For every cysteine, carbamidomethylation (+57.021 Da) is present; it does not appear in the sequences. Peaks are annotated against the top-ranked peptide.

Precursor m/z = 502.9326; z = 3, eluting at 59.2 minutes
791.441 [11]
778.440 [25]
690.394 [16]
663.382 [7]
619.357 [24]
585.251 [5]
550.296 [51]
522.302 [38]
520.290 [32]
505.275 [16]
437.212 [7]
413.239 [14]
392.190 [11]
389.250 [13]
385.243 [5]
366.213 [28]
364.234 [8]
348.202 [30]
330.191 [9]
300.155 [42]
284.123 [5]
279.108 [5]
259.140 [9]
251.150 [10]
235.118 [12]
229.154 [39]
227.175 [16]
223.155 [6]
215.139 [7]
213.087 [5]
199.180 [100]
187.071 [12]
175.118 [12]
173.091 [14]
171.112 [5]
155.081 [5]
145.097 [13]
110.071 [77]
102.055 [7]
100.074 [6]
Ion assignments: Imm-E = 102.055, a2 = 145.097, b2-H2O = 155.081, b2 = 173.091, y1 = 175.118, y2-NH3 = 259.140, b3-H2O = 284.123, ITAV internal = 385.243, y3 = 389.250, y4 = 520.290, b6-H2O = 585.251, y5 = 619.357, y6 = 690.394, y7 = 791.441
Best match: ATETAEITAVMLTR
Confidence: 99%
Modified residues: none
Formula: C63H111N17O23S
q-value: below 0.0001
Protein: Fibronectin type-III domain-containing protein (HMPREF9195_00674, A0AA87NW58)
Residues: 318-331

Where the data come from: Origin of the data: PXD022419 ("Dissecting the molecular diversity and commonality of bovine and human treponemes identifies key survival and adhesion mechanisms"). Conditions of this sample: material: cell pellet. The sample was digested using trypsin. Instrument used: Q Exactive.